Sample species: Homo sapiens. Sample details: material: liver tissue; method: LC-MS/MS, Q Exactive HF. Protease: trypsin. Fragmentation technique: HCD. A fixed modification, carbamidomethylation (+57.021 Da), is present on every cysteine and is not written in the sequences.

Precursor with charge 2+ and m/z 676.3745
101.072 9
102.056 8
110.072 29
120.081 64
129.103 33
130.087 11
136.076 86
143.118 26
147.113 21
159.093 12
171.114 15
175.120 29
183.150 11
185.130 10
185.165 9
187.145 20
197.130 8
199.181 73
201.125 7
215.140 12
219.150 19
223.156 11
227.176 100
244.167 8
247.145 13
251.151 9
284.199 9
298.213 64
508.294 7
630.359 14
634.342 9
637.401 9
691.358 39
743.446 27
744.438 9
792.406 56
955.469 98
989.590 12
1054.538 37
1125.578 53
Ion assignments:
- 175.12: y1
- 634.34: y6
- 691.36: y7
- 792.41: y8
- 955.47: y9
- 1054.54: y10
- 1125.58: y11
- 227.18: b2
- 298.21: b3
- 199.18: a2
- 143.12: internal AV-CO
- 171.11: internal AV
- 185.13: internal LA
- 187.15: internal TI-CO
- 197.13: internal TI-H2O
- 215.14: internal TI
- 284.20: internal LAV
- 136.08: imm. Y
Shortlist: {"LLAVYTGGTIGMR": "99%"}
Calculated monoisotopic mass: 1350.7330 Da; Precursor error: +1.1 ppm; Cleavages seen: 7 of 12; Species: Homo sapiens